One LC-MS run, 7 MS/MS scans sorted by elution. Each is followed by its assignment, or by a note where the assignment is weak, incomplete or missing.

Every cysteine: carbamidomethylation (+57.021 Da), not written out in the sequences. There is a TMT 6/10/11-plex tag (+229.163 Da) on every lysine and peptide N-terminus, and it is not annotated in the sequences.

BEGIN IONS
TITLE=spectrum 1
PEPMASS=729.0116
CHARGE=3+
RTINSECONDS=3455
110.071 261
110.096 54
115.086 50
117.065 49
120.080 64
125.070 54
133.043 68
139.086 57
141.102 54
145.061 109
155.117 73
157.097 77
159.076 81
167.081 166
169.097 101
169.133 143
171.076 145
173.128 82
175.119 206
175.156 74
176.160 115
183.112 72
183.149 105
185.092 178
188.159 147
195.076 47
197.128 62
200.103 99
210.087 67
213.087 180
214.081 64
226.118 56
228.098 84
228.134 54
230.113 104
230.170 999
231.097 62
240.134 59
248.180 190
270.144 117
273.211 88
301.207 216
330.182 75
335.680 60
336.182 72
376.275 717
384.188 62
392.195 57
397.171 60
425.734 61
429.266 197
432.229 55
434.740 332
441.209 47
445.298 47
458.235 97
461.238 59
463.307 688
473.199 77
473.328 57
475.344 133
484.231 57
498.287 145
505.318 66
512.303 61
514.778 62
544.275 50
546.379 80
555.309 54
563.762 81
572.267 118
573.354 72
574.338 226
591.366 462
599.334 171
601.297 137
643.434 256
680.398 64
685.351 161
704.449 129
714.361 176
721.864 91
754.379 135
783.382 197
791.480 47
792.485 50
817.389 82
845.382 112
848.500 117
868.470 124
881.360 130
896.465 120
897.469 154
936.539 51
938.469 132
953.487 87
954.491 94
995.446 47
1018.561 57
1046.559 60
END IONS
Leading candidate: AQS[+79.9663]TDS[+79.9663]LGTSGSLQSK
Reliability: likely
Could also be: AQST[+79.9663]DS[+79.9663]LGTSGSLQSK [long shot]; AQS[+79.9663]TDSLGT[+79.9663]SGSLQSK [long shot]; AQS[+79.9663]TDSLGTS[+79.9663]GSLQSK [long shot]
Positional isomers that this scan does not fully resolve.
Protein: Rab GTPase-binding effector protein 1 (RABEP1, Q15276)
Position in protein: 405-420
Peak annotations (first sequence):
m/z 230.170: whole tag
m/z 273.211: a1
m/z 301.207: b1
m/z 376.275: y1
m/z 429.266: b2
m/z 445.298: y2-18
m/z 463.307: y2
m/z 498.287: b3-98
m/z 573.354: y3-18
m/z 574.338: y3-17
m/z 591.366: y3
m/z 599.334: b4-98
m/z 704.449: y4
m/z 714.361: b5-98
m/z 791.480: y5
m/z 848.500: y6
m/z 881.360: b6-98

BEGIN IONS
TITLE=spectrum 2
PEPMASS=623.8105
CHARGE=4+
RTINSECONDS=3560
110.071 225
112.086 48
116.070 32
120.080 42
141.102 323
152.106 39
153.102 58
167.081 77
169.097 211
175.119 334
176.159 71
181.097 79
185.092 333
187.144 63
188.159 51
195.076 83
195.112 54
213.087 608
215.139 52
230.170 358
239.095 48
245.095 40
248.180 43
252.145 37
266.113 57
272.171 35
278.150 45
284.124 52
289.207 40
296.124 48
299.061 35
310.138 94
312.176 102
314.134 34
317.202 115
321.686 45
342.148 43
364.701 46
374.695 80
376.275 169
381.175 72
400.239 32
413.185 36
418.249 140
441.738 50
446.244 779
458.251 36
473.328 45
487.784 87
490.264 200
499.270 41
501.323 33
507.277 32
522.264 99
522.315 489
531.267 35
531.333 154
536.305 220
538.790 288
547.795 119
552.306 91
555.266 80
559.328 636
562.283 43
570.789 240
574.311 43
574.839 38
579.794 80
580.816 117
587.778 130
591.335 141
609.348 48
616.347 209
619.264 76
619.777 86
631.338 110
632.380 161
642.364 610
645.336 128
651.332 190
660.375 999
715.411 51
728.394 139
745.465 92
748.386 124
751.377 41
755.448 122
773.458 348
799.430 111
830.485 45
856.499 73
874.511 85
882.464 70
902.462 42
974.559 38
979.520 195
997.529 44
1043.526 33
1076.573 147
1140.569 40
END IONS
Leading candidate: SELTLTPDPAPPM[+15.9949]AHS[+79.9663]PLHR
Reliability: near certain
Matched intensity: 68%
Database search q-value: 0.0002
Protein: Sphingosine kinase 2 (SPHK2, Q9NRA0)
Position in protein: 399-418
Residues the ladder does not order: P7-A10, P11-H15, P17-L18
Peak annotations:
m/z 110.071: imm(H)
m/z 112.086: imm(R-17)
m/z 141.102: internal-PA-28
m/z 169.097: internal-PA
m/z 175.119: y1
m/z 185.092: internal-PD-28
m/z 187.144: internal-LT-28
m/z 195.112: internal-PP
m/z 213.087: internal-PD
m/z 215.139: internal-LT
m/z 230.170: whole tag
m/z 245.095: internal-PM[+15.9949]
m/z 284.124: internal-DPA
m/z 289.207: a1
m/z 296.124: internal-TPD-18
m/z 310.138: internal-PDP
m/z 312.176: y2
m/z 314.134: internal-TPD
m/z 317.202: b1
m/z 342.148: internal-PPM[+15.9949]
m/z 364.701: y6-98(2+)
m/z 381.175: internal-PDPA
m/z 413.185: internal-APPM[+15.9949]
m/z 418.249: a2
m/z 446.244: b2
m/z 522.264: y9-98(2+)
m/z 522.315: y4
m/z 531.333: a3
m/z 559.328: b3
m/z 570.789: y10-98(2+)
m/z 587.778: y10-64(2+)
m/z 591.335: y5-98
m/z 619.777: y10(2+)
m/z 632.380: a4
m/z 642.364: b4-18
m/z 660.375: b4
m/z 728.394: y6-98
m/z 745.465: a5
m/z 755.448: b5-18
m/z 773.458: b5
m/z 799.430: y7-98
m/z 856.499: b6-18
m/z 874.511: b6
m/z 902.462: b15(2+)
m/z 1043.526: y9-98
m/z 1140.569: y10-98

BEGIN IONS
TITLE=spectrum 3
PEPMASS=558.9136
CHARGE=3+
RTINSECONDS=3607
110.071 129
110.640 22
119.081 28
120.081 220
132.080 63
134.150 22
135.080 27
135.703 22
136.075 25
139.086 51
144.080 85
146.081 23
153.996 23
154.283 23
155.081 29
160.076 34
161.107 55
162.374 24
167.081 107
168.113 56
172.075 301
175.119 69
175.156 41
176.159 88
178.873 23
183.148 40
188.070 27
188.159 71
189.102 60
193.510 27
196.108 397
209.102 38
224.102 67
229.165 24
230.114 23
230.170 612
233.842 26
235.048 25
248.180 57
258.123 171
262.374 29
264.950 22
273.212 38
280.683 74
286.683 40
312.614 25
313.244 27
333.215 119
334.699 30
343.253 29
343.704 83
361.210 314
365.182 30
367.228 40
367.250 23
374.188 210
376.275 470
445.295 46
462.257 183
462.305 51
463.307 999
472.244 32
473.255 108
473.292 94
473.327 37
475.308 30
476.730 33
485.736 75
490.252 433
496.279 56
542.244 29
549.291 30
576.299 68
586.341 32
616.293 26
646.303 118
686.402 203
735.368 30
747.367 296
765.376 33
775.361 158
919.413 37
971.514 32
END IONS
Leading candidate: MESS[+79.9663]FGS[+79.9663]PSK
Reliability: likely
Could also be: MES[+79.9663]SFGS[+79.9663]PSK [long shot]
Positional isomers that this scan does not fully resolve.
Protein: Activating transcription factor 7-interacting protein 1 (ATF7IP, Q6VMQ6)
Position in protein: 471-480
Peak annotations (first sequence):
m/z 120.081: imm(F)
m/z 230.170: whole tag
m/z 280.683: y3(2+)
m/z 333.215: a1
m/z 343.704: y5-98(2+)
m/z 361.210: b1
m/z 376.275: y1
m/z 445.295: y2-18
m/z 462.257: a2
m/z 463.307: y2
m/z 472.244: b2-18
m/z 490.252: b2
m/z 549.291: a3
m/z 646.303: b4-98
m/z 686.402: y5-98

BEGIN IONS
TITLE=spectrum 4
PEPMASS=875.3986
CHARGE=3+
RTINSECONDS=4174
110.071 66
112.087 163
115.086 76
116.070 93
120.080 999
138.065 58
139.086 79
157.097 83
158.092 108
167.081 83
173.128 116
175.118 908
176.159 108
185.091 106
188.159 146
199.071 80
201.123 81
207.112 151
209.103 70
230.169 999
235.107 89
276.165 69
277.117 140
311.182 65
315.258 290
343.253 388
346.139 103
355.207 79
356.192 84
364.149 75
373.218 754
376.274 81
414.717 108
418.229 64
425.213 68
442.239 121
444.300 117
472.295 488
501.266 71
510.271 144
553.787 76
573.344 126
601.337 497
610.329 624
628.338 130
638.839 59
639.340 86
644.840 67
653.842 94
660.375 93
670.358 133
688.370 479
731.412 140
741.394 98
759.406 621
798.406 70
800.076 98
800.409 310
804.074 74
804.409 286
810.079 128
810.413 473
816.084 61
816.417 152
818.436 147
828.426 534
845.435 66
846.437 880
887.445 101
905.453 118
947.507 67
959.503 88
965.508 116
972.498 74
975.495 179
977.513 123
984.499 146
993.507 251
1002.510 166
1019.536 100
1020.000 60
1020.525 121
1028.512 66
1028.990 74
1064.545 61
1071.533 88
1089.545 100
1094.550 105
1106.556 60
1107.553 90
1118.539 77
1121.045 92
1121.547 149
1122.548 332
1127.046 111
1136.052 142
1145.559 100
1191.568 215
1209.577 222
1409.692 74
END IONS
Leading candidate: LEESASFESLSPSS[+79.9663]RPAS[+79.9663]PTR
Reliability: long shot
Could also be: LEESASFESLSPS[+79.9663]SRPAS[+79.9663]PTR [long shot]; LEESASFESLS[+79.9663]PSSRPAS[+79.9663]PTR [long shot]
Positional isomers that this scan does not fully resolve.
Protein: Adenomatous polyposis coli protein (APC, P25054)
Position in protein: 2456-2476
Peak annotations (first sequence):
m/z 112.087: imm(R-17)
m/z 120.080: imm(F)
m/z 157.097: internal-SP-28
m/z 158.092: y1-17
m/z 167.081: internal-SP-18
m/z 173.128: internal-SL-28
m/z 175.118: y1
m/z 185.091: internal-SP
m/z 201.123: internal-SL
m/z 207.112: internal-SF-28
m/z 230.169: whole tag
m/z 235.107: internal-SF
m/z 276.165: y2
m/z 277.117: internal-FE
m/z 315.258: a1
m/z 343.253: b1
m/z 346.139: y6-17(2+)
m/z 355.207: y3-18
m/z 356.192: y3-17
m/z 364.149: internal-SFE
m/z 373.218: y3
m/z 442.239: y4-98
m/z 444.300: a2
m/z 472.295: b2
m/z 573.344: a3
m/z 601.337: b3
m/z 610.329: y6-98
m/z 660.375: a4
m/z 670.358: b4-18
m/z 688.370: b4
m/z 731.412: a5
m/z 741.394: b5-18
m/z 759.406: b5
m/z 828.426: b6-18
m/z 846.437: b6
m/z 965.508: a7
m/z 975.495: b7-18
m/z 993.507: b7
m/z 1094.550: a8
m/z 1122.548: b8
m/z 1191.568: b9-18
m/z 1209.577: b9
m/z 1409.692: b11

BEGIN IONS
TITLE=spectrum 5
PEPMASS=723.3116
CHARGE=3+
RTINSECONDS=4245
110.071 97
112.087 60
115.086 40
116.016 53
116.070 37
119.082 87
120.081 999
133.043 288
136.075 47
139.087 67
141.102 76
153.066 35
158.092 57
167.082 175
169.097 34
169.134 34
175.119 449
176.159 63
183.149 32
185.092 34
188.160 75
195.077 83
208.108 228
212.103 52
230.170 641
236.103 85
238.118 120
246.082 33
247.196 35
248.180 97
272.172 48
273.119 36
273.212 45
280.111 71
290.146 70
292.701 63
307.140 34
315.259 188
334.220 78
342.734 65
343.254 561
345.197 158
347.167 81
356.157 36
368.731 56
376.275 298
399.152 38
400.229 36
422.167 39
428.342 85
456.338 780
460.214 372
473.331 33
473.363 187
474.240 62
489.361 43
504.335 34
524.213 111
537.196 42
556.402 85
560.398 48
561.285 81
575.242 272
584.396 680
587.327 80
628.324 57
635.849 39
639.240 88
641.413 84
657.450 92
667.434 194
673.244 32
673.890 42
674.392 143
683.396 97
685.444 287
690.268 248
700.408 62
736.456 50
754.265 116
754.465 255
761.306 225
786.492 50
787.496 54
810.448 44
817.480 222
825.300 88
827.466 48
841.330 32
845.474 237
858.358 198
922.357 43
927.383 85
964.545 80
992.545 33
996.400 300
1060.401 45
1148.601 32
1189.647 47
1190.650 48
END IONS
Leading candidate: LLQTCFSS[+79.9663]PADDSM[+15.9949]DR
Reliability: likely
Could also be: LLQTCFS[+79.9663]SPADDSM[+15.9949]DR [long shot]
Positional isomers that this scan does not fully resolve.
Protein: Hsp70-binding protein 1 (HSPBP1, Q9NZL4)
Position in protein: 344-359
Peak annotations (first sequence):
m/z 112.087: imm(R-17)
m/z 120.081: imm(F)
m/z 133.043: imm(C(cam))
m/z 141.102: internal-PA-28
m/z 158.092: y1-17
m/z 169.097: internal-PA
m/z 175.119: y1
m/z 230.170: whole tag
m/z 273.119: y2-17
m/z 290.146: y2
m/z 315.259: a1
m/z 343.254: b1
m/z 399.152: internal-PADD
m/z 428.342: a2
m/z 456.338: b2
m/z 460.214: y4-64
m/z 524.213: y4
m/z 556.402: a3
m/z 575.242: y5-64
m/z 584.396: b3
m/z 639.240: y5
m/z 657.450: a4
m/z 667.434: b4-18
m/z 685.444: b4
m/z 690.268: y6-64
m/z 754.265: y6
m/z 761.306: y7-64
m/z 817.480: a5
m/z 825.300: y7
m/z 827.466: b5-18
m/z 845.474: b5
m/z 858.358: y8-64
m/z 922.357: y8
m/z 964.545: a6
m/z 992.545: b6
m/z 1148.601: b8-98

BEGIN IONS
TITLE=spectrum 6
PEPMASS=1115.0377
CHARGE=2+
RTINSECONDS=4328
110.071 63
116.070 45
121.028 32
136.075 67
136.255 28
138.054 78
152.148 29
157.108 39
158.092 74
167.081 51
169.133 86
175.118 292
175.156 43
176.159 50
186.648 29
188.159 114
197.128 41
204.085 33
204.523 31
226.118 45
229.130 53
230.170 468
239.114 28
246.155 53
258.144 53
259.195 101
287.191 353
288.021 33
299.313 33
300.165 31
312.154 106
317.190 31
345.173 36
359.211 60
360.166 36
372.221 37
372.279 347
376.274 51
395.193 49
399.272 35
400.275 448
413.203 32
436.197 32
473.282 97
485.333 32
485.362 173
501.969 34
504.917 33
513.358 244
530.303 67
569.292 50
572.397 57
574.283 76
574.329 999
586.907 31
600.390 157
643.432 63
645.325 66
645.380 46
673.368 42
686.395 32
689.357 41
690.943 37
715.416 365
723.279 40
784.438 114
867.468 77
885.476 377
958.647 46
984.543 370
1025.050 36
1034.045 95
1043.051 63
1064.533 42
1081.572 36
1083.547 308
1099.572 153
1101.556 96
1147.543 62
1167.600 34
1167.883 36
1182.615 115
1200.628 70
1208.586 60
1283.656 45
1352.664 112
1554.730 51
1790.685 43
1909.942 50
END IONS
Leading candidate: GLLSDS[+79.9663]M[+15.9949]TDVPVDTGVAAR
Reliability: likely
Could also be: GLLSDSM[+15.9949]T[+79.9663]DVPVDTGVAAR [long shot]
Positional isomers that this scan does not fully resolve.
Protein: Tumor protein D54 (TPD52L2, O43399)
Position in protein: 16-34
Peak annotations (first sequence):
m/z 157.108: y1-18
m/z 158.092: y1-17
m/z 169.133: internal-VP-28
m/z 175.118: y1
m/z 197.128: internal-VP
m/z 229.130: y2-17
m/z 230.170: whole tag
m/z 246.155: y2
m/z 258.144: internal-TGV
m/z 259.195: a1
m/z 287.191: b1
m/z 300.165: y3-17
m/z 312.154: internal-DVP
m/z 317.190: y3
m/z 372.279: a2
m/z 400.275: b2
m/z 413.203: internal-TDVP
m/z 473.282: y5
m/z 485.362: a3
m/z 513.358: b3
m/z 569.292: internal-PVDTGV
m/z 572.397: a4
m/z 574.329: y6
m/z 600.390: b4
m/z 689.357: y7
m/z 715.416: b5
m/z 784.438: b6-98
m/z 867.468: y9-18
m/z 885.476: y9
m/z 984.543: y10
m/z 1099.572: y11
m/z 1147.543: b9-98
m/z 1182.615: y12-18
m/z 1200.628: y12
m/z 1283.656: y13-64

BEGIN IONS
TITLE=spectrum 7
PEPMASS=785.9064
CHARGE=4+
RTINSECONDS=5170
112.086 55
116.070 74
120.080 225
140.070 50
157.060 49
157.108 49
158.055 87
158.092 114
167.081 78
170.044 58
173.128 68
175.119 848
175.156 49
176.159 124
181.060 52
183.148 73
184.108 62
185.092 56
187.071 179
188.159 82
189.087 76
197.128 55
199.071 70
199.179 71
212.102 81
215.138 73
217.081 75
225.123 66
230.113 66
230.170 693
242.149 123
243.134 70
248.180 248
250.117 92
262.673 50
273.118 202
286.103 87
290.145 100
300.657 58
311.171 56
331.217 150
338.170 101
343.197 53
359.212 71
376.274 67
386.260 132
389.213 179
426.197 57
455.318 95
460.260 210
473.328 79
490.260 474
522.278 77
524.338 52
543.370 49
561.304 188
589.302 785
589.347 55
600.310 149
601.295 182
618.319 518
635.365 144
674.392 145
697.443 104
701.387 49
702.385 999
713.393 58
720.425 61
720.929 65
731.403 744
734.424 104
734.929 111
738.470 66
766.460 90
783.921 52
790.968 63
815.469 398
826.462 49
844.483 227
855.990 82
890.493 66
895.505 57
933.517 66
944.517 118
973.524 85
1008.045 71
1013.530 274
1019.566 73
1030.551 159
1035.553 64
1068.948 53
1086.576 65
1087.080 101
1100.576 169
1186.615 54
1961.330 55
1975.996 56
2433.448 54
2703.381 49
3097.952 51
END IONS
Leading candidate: TEELIES[+79.9663]PKLESSEGEIIQTVDR
Reliability: near certain
Matched intensity: 69%
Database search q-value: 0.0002
Protein: Protein SCAF11 (SCAF11, Q99590)
Position in protein: 602-624
Residues the ladder does not order: S7-E14
Peak annotations:
m/z 112.086: imm(R-17)
m/z 157.108: y1-18
m/z 158.092: y1-17
m/z 175.119: y1
m/z 187.071: internal-EG
m/z 189.087: internal-ES-28
m/z 199.071: internal-ES-18
m/z 212.102: internal-QT-18
m/z 215.138: internal-EL-28
m/z 217.081: internal-ES
m/z 225.123: internal-EL-18
m/z 230.113: internal-QT
m/z 230.170: whole tag
m/z 242.149: internal-IQ
m/z 243.134: internal-EL
m/z 273.118: y2-17
m/z 290.145: y2
m/z 300.657: y5-18(2+)
m/z 331.217: b1
m/z 343.197: internal-IQT
m/z 389.213: y3
m/z 455.318: internal-PK
m/z 460.260: b2
m/z 490.260: y4
m/z 561.304: a3
m/z 589.302: b3
m/z 600.310: y5-18
m/z 601.295: y5-17
m/z 618.319: y5
m/z 674.392: a4
m/z 697.443: internal-PKLE
m/z 702.385: b4
m/z 713.393: y6-18
m/z 731.403: y6
m/z 734.424: b9-98(2+)
m/z 734.929: b9-98(2+) 13C
m/z 790.968: b10-98(2+)
m/z 815.469: b5
m/z 844.483: y7
m/z 944.517: b6
m/z 973.524: y8
m/z 1013.530: b7-98
m/z 1030.551: y9
m/z 1035.553: b15-98(2+)

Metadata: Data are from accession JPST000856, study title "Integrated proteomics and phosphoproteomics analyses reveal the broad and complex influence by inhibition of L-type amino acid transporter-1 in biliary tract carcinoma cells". The origin of the sample is Homo sapiens. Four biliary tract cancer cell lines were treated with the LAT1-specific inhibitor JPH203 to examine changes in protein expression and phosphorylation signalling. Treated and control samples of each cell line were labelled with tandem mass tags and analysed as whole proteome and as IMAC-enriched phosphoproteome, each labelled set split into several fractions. Sample conditions: strain: KKU-100; material: biliary tract cancer cells; extract: IMAC phosphopeptide enrichment. The protein sample was treated with trypsin for digestion. The measurements were made on Q Exactive.